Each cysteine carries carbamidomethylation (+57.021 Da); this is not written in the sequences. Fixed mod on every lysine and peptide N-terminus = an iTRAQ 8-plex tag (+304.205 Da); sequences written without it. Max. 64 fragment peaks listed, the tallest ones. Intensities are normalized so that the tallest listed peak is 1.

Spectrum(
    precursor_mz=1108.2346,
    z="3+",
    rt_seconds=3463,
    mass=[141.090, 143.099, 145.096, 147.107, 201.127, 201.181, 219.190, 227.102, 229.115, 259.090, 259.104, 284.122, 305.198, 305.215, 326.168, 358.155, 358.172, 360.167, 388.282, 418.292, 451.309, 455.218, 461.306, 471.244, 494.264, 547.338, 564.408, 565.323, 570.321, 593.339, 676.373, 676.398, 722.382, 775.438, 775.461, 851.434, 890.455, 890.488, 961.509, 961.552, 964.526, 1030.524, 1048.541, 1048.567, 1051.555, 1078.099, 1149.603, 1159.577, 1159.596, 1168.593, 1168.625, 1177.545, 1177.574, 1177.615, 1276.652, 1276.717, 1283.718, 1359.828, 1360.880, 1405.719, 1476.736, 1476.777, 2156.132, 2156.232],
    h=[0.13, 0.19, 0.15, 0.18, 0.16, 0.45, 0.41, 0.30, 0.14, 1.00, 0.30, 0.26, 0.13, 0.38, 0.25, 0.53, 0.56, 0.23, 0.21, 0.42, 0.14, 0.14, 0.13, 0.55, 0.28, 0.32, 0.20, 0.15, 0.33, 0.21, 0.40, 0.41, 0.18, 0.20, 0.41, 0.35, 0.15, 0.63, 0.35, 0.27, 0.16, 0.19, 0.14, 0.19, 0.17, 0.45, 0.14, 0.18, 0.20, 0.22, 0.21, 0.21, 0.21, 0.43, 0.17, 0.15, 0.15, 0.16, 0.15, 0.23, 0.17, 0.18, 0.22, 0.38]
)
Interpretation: LEEVDASEVEAVFKPLGPEVEELSV, very strong, 99%
Mods: only the fixed ones | Mass error: -26.3 ppm | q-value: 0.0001 | Stretches of unproven order: V12-K14, P15-V25
Peak labels:
  890.488 b5
  471.244 internal VEEL
  1078.099 b14++
  418.292 b1
  775.461 b4
  676.373 b3
  961.509 b6
  547.338 b2
  284.122 internal GPE
  326.168 internal PEV
  1405.719 b10
  1177.574 b8
  1168.625 y11
  1030.524 b7-H2O
  1159.577 b8-H2O
  1276.652 b9
  1476.736 b11
  1048.541 b7

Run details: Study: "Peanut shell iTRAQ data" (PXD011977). Species of origin: Arachis hypogaea. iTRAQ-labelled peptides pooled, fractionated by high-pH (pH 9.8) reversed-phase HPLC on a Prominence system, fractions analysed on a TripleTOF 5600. Sample details: run type: fraction series; material: shell; extract: high-pH reversed-phase peptide fraction; itraq channels: mixed treatment conditions. Proteolytic enzyme: trypsin. The spectra were recorded on TripleTOF 5600.